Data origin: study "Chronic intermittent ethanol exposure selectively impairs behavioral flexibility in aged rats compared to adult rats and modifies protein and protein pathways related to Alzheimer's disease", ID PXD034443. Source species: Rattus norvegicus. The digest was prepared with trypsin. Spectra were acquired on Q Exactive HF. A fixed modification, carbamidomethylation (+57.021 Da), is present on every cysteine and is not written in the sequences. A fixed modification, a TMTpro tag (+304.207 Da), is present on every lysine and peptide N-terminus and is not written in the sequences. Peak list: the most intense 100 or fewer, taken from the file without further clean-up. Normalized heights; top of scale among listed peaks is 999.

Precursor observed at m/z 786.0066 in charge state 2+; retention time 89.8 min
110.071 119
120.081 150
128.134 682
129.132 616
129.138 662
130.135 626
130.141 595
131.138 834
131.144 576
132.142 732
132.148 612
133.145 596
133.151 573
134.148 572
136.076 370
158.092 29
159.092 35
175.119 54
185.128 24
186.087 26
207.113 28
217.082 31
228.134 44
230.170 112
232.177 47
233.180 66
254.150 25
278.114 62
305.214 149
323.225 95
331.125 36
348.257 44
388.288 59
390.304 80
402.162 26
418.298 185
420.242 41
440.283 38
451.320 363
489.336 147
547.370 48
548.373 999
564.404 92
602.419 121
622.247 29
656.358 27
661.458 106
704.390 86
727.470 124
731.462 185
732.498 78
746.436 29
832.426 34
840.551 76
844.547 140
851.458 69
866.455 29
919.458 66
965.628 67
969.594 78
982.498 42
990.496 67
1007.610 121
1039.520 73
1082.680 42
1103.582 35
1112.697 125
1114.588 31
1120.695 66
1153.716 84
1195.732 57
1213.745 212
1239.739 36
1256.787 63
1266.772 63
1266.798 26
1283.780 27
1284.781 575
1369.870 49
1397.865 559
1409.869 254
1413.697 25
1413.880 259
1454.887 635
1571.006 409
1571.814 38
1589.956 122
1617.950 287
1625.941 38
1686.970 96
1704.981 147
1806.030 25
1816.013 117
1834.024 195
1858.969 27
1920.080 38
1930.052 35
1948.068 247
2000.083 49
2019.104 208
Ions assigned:
ion	m/z
reporter	131.14
reporter	132.14
reporter	128.13
reporter	129.14
reporter	130.14
reporter	129.13
reporter	132.15
reporter	133.15
reporter	130.14
reporter	131.14
reporter	133.15
reporter	134.15
precursor	1571.01
Imm-Y	136.08
y1	451.32
b1	418.30
b4	731.46
intact tag	305.21
b2	489.34
b5	844.55
y3	727.47
b3	602.42
b6	1007.61
y2	564.40
y7	1153.72
a1	390.30
y5	969.59
y4	840.55
b7	1120.70
y6	1082.68
What it could be:
- IAIEIYLK | high, 99%
Modifications: only the fixed ones; Calculated mass: 1569.9991 Da; Intensity explained: 58%; Cleavages seen: 7 of 7; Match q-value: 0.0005; Organism: Rattus norvegicus; Precursor neutral mass: 1569.999 Da; Order not shown by the fragments: none
Likely co-fragmented peptide: LGNDFMGLTLASSQAVSNAR, 3+, precursor 786.08. Ions: y1 175.12, b4 704.39, y8 832.43, b5 851.46, y9 919.46, b6 982.50, y10 990.50, b7 1039.52, y11 1103.58